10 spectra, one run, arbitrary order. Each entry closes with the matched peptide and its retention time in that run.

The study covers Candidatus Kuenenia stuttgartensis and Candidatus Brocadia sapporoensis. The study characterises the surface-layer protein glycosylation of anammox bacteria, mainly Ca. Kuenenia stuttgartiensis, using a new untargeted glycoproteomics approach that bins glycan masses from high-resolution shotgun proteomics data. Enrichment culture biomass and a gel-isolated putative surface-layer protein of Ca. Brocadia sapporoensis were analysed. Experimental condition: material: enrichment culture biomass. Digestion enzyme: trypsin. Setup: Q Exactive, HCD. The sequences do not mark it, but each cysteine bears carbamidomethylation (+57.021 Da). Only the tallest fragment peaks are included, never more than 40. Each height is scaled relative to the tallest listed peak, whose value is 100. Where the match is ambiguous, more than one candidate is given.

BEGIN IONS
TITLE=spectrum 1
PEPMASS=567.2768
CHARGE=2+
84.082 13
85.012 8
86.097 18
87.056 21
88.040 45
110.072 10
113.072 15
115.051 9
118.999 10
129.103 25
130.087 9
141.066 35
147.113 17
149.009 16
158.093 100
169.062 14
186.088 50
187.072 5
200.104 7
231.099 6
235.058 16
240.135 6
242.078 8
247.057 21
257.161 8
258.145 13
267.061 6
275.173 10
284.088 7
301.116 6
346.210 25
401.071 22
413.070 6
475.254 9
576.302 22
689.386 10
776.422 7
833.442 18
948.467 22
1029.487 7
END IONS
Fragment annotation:
147.113 → y1
275.173 → y2
346.210 → y3
475.254 → y4
576.302 → y5
689.386 → y6
776.422 → y7
833.442 → y8
948.467 → y9
186.088 → b2
301.116 → b3
129.103 → y1-H2O
130.087 → y1-NH3
257.161 → y2-H2O
258.145 → y2-NH3
169.062 → b2-NH3
284.088 → b3-NH3
87.056 → a1
158.093 → a2
187.072 → int(AD)
200.104 → int(AQ)
231.099 → int(TE)
84.082 → imm. K-NH3
86.097 → imm. L/I
88.040 → imm. D
Proposed peptide: NADGSLTEAQK (prob. 99%)
Recorded at 12.6 min

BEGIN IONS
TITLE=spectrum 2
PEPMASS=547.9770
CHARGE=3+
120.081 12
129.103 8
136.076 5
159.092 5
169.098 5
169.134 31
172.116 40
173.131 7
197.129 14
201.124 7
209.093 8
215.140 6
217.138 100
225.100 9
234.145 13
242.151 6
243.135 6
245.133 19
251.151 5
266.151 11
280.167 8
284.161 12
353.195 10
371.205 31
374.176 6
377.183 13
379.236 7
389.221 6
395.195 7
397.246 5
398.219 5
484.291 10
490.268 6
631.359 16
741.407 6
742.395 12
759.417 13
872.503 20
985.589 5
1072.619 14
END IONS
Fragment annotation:
234.145 → y2
371.205 → y3
484.291 → y4
631.359 → y5
759.417 → y6
872.503 → y7
985.589 → y8
1072.619 → y9
245.133 → b2
374.176 → b3
129.103 → y1-H2O
353.195 → y3-H2O
741.407 → y6-H2O
742.395 → y6-NH3
217.138 → a2
169.134 → int(PV-CO)
173.131 → int(SI-CO)
197.129 → int(PV)
201.124 → int(SI)
215.140 → int(IE-CO)
225.100 → int(HS)
242.151 → int(IQ)
243.135 → int(IE)
251.151 → int(IH)
266.151 → int(PVS-H2O)
284.161 → int(PVS)
389.221 → int(IQF)
397.246 → int(PVSI)
398.219 → int(FIH)
120.081 → imm. F
Proposed peptide: MIEPVSIIQFIHSK (prob. 99%)
Recorded at 92.6 min

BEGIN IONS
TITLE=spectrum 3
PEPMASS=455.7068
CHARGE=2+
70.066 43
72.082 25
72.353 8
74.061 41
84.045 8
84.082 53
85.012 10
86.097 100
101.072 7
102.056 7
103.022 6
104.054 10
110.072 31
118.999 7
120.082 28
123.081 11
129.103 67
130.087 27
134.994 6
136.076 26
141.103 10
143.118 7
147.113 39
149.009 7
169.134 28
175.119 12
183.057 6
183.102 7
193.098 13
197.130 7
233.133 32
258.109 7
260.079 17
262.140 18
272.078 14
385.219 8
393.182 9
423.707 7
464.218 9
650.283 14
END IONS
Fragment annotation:
147.113 → y1
262.140 → y2
393.182 → y3
464.218 → y4
650.283 → y6
129.103 → y1-H2O
130.087 → y1-NH3
197.130 → b2-CH4SO
233.133 → a2
423.707 → precursor-CH4SO(2+)
258.109 → int(ADA)
84.082 → imm. K-NH3
86.097 → imm. L/I
104.054 → imm. M
Proposed peptide: M(+15.99)IADAMDK (prob. 99%)
Recorded at 17.6 min

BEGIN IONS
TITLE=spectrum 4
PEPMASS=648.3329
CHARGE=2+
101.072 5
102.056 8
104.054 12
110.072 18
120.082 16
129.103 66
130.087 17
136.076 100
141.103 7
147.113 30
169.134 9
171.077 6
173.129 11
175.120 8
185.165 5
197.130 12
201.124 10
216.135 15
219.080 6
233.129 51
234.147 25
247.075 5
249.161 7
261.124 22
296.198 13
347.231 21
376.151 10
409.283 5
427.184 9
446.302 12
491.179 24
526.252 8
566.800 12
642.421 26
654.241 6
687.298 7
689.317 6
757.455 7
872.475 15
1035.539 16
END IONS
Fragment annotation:
147.113 → y1
234.147 → y2
347.231 → y3
446.302 → y4
642.421 → y6
757.455 → y7
872.475 → y8
1035.539 → y9
566.800 → y10(2+)
261.124 → b2
654.241 → b5
129.103 → y1-H2O
130.087 → y1-NH3
216.135 → y2-H2O
233.129 → a2
169.134 → int(PV-CO)
173.129 → int(LS-CO)
197.130 → int(PV)
201.124 → int(LS)
296.198 → int(PVV)
376.151 → int(PYD)
409.283 → int(PVVL)
427.184 → int(DDPV)
491.179 → int(PYDD)
687.298 → int(PYDDPV)
136.076 → imm. Y
Proposed peptide: YPYDDPVVLSK (prob. 99%)
Recorded at 60.3 min

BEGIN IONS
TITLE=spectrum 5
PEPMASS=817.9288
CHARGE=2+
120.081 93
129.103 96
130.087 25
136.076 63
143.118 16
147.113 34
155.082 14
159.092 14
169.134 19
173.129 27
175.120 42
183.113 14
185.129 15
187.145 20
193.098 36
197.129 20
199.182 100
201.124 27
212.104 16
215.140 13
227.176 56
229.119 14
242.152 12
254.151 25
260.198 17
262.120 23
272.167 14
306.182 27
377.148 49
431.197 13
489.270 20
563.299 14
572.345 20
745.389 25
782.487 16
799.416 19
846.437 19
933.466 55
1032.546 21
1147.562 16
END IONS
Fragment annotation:
147.113 → y1
260.198 → y2
489.270 → y4
745.389 → y7
846.437 → y8
933.466 → y9
1032.546 → y10
1147.562 → y11
227.176 → b2
129.103 → y1-H2O
130.087 → y1-NH3
199.182 → a2
201.124 → int(DL-CO)
229.119 → int(DL)
262.120 → int(FN)
377.148 → int(FND)
120.081 → imm. F
Proposed peptide: LIFNDVSTGAQNDLK (prob. 99%)
Recorded at 68.8 min

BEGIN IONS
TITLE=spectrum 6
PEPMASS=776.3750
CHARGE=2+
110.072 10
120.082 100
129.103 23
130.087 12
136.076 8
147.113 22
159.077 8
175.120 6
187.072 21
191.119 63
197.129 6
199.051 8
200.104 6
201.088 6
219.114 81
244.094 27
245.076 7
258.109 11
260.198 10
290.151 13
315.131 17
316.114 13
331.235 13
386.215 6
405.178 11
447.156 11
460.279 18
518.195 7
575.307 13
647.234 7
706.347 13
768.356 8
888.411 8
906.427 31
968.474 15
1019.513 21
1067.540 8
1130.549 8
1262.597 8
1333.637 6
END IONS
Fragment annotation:
147.113 → y1
260.198 → y2
331.235 → y3
460.279 → y4
575.307 → y5
706.347 → y6
906.427 → y8
1019.513 → y9
1262.597 → y11
1333.637 → y12
219.114 → b2
290.151 → b3
405.178 → b4
129.103 → y1-H2O
130.087 → y1-NH3
888.411 → y8-H2O
1130.549 → y10-NH3
191.119 → a2
159.077 → int(AD-CO)
187.072 → int(AD)
201.088 → int(EA)
244.094 → int(DQ)
245.076 → int(DE)
258.109 → int(AAD)
315.131 → int(ADQ)
316.114 → int(DEA)
447.156 → int(EAMD)
120.082 → imm. F
Proposed peptide: FAADQLEAMDEAIK (prob. 99%)
Recorded at 81.0 min

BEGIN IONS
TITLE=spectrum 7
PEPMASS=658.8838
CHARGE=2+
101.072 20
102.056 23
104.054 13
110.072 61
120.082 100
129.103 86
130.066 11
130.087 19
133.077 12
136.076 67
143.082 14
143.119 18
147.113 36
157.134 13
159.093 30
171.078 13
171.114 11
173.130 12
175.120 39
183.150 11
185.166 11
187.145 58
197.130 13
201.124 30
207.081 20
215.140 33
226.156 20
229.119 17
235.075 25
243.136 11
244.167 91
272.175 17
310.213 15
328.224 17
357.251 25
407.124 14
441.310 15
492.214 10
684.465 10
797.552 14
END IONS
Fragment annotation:
147.113 → y1
244.167 → y2
357.251 → y3
684.465 → y6
797.552 → y7
235.075 → b2
407.124 → b4
129.103 → y1-H2O
130.087 → y1-NH3
226.156 → y2-H2O
171.078 → b2-CH4SO
207.081 → a2
310.213 → int(ILT-H2O)
328.224 → int(ILT)
441.310 → int(ILTI)
104.054 → imm. M
Proposed peptide: M(+15.99)SDGILTIILPK (prob. 99%)
Recorded at 92.8 min

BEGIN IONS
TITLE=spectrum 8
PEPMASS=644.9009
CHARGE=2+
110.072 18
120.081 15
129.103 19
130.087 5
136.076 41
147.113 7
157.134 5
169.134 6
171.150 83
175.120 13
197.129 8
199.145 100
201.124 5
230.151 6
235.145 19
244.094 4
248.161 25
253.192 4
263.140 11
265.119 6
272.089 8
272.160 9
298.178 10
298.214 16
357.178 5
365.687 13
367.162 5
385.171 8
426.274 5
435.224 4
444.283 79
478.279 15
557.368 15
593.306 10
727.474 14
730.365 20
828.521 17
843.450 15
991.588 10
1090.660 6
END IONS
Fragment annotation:
147.113 → y1
248.161 → y2
444.283 → y4
557.368 → y5
727.474 → y7
828.521 → y8
991.588 → y9
1090.660 → y10
199.145 → b2
298.214 → b3
129.103 → y1-H2O
130.087 → y1-NH3
230.151 → y2-H2O
426.274 → y4-H2O
171.150 → a2
169.134 → int(PV-CO)
197.129 → int(PV)
201.124 → int(VT)
235.145 → int(VY-CO)
263.140 → int(VY)
265.119 → int(YT)
272.160 → int(TGI)
298.178 → int(PVT)
435.224 → int(YTGI)
136.076 → imm. Y
Proposed peptide: VVVYTGILPVTK (prob. 99%)
Recorded at 69.8 min

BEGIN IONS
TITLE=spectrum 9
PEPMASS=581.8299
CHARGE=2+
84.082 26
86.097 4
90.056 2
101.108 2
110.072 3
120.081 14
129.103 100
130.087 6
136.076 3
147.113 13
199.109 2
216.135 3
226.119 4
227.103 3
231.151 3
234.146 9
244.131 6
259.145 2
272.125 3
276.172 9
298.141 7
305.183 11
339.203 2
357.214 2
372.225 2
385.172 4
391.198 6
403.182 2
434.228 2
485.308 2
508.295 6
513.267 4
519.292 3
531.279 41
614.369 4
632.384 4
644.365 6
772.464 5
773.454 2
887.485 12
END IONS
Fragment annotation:
147.113 → y1
234.146 → y2
305.183 → y3
434.228 → y4
531.279 → y5
644.365 → y6
772.464 → y7
887.485 → y8
508.295 → y9(2+)
276.172 → b2
391.198 → b3
519.292 → b4
632.384 → b5
129.103 → y1-H2O
130.087 → y1-NH3
216.135 → y2-H2O
513.267 → y5-H2O
259.145 → b2-NH3
614.369 → b5-H2O
199.109 → int(PE-CO)
227.103 → int(PE)
244.131 → int(KD)
298.141 → int(PEA)
357.214 → int(DKI)
372.225 → int(KDK)
385.172 → int(PEAS)
485.308 → int(KDKI)
84.082 → imm. K-NH3
86.097 → imm. L/I
101.108 → imm. K
120.081 → imm. F
Proposed peptide: FKDKIPEASK (prob. 99%)
Recorded at 15.0 min

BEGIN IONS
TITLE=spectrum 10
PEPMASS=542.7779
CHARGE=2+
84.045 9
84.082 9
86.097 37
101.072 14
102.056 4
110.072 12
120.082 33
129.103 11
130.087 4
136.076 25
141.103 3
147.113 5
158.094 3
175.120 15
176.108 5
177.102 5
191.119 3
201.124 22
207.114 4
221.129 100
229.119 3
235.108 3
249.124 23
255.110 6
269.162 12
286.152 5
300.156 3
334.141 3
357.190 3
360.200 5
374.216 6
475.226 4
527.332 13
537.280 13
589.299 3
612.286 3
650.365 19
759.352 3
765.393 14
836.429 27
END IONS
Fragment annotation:
175.120 → y1
374.216 → y3
537.280 → y4
650.365 → y5
765.393 → y6
836.429 → y7
249.124 → b2
158.094 → y1-NH3
286.152 → y2-NH3
357.190 → y3-NH3
221.129 → a2
201.124 → int(DL-CO)
207.114 → int(YA-CO)
229.119 → int(DL)
235.108 → int(YA)
300.156 → int(ADL)
334.141 → int(FAD)
84.045 → imm. Q-NH3
86.097 → imm. L/I
101.072 → imm. Q
120.082 → imm. F
136.076 → imm. Y
Proposed peptide: TFADLYAQR (prob. 99%)
Recorded at 53.9 min